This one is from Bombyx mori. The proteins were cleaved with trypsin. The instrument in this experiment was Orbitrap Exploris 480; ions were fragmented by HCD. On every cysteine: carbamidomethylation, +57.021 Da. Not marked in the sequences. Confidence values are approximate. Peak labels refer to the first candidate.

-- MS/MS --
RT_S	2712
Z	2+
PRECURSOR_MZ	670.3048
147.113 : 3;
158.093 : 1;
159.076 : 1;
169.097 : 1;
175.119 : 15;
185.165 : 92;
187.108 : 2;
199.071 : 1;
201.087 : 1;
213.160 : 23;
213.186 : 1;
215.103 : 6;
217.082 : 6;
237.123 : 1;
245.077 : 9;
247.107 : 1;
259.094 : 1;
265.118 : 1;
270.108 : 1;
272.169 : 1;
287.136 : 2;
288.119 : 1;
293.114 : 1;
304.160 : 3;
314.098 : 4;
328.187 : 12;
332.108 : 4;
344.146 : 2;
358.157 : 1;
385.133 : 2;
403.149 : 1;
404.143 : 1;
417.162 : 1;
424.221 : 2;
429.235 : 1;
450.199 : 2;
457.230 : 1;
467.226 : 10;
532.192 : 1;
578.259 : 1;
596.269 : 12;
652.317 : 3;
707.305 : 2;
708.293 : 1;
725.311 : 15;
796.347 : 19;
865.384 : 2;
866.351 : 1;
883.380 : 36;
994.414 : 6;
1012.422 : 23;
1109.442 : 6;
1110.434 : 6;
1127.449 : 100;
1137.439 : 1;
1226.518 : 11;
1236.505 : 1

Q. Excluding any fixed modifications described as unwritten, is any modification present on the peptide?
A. Nope.

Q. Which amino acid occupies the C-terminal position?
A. It is arginine (R).

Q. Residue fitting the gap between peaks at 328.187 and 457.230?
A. For a gap of 129.043, the match is glutamate (E), with residue mass 129.043.

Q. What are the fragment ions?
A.
175.119,y1
304.160,y2
467.226,y3
596.269,y4
725.311,y5
796.347,y6
883.380,y7
1012.422,y8
1127.449,y9
1226.518,y10
213.160,b2
328.187,b3
457.230,b4
158.093,y1-NH3
287.136,y2-NH3
450.199,y3-NH3
578.259,y4-H2O
707.305,y5-H2O
866.351,y7-NH3
994.414,y8-H2O
1109.442,y9-H2O
185.165,a2
429.235,a4
159.076,int SA
187.108,int VD-CO
199.071,int ES-H2O
201.087,int AE
215.103,int VD
217.082,int ES
245.077,int DE
259.094,int EE
265.118,int EY-CO
270.108,int ESA-H2O
288.119,int ESA
293.114,int EY
314.098,int DES-H2O
332.108,int DES
344.146,int VDE
403.149,int DESA
417.162,int ESAE

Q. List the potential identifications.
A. LVDESAEEYER
Conf.: confident